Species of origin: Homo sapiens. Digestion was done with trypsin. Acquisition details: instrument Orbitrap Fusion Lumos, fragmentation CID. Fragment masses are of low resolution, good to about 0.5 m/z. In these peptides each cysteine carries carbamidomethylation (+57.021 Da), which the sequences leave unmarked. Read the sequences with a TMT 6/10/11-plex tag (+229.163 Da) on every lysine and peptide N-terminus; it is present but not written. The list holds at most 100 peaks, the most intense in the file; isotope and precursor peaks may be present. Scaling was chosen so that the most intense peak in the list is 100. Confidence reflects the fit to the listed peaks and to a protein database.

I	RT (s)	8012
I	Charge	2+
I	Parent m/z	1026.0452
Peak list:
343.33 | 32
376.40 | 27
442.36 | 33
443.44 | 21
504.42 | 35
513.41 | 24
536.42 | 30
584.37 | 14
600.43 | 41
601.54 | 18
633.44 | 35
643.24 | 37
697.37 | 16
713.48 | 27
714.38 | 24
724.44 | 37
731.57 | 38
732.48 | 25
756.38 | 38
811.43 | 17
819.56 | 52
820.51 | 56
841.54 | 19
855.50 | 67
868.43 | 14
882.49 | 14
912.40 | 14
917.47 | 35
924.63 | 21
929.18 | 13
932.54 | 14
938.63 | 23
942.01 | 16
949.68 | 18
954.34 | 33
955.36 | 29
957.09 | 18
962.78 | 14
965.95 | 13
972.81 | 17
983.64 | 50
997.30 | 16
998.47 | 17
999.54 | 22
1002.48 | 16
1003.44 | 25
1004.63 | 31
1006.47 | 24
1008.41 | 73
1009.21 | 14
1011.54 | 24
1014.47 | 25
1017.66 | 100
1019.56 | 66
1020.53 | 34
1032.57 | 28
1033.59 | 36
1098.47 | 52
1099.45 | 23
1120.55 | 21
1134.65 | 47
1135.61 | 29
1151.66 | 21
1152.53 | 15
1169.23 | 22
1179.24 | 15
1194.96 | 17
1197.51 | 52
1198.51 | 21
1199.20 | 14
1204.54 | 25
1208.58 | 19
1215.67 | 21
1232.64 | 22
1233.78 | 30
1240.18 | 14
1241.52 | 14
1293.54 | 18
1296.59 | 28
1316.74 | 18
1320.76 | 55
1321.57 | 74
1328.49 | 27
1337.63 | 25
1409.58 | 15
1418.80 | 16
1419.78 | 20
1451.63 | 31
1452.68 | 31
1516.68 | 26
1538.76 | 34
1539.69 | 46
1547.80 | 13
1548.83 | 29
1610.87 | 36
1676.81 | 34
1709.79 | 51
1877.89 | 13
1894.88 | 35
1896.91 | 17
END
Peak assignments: 376.40 [y1], 504.42 [y2], 633.44 [y3], 819.56 [y5], 932.54 [y6], 1019.56 [y7], 1134.65 [y8], 1320.76 [y9], 1451.63 [y10], 1538.76 [y11], 343.33 [b1], 442.36 [b2], 513.41 [b3], 600.43 [b4], 731.57 [b5], 917.47 [b6], 1032.57 [b7], 1232.64 [b9], 1418.80 [b11], 1547.80 [b12], 713.48 [b5-H2O], 601.54 [b4 iso1], 1020.53 [y7 iso1], 1135.61 [y8 iso1], 1452.68 [y10 iso1]
Ranked matches: {"IVASMWDSLGEEQK": "99%"}
Mods: only the fixed ones
Matched intensity: 29%
Bond coverage: 12 of 13
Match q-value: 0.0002
Measured neutral mass: 2050.076 Da
Order not fixed by the main ion series: G10-E11